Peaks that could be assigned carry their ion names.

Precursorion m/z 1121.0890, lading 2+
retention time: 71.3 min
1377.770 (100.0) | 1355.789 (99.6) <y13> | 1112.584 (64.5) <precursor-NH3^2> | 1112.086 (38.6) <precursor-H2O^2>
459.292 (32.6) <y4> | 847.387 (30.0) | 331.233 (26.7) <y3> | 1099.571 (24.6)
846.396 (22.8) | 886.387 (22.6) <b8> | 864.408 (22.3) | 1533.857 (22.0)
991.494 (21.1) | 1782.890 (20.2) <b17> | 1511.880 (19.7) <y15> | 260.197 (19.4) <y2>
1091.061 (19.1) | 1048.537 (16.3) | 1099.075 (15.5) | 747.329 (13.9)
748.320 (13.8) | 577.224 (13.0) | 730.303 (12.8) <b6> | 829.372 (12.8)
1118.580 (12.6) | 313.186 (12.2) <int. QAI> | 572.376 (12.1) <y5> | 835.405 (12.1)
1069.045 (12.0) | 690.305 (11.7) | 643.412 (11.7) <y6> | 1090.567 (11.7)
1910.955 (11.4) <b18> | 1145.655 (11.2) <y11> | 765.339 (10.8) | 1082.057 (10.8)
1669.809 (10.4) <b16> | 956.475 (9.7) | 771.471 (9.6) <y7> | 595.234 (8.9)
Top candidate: ETYNSLGVPISSTVQAIQAIK with a sodium ion in place of a proton (+21.982 Da); the site is not settled
P(correct): 40%

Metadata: The sample material stems from Synechocystis sp. PCC 6803 substr. GT-S. The sample: treatment: BS3 chemical cross-linking. Digestion protease: trypsin. Spectrometer: Q Exactive HF.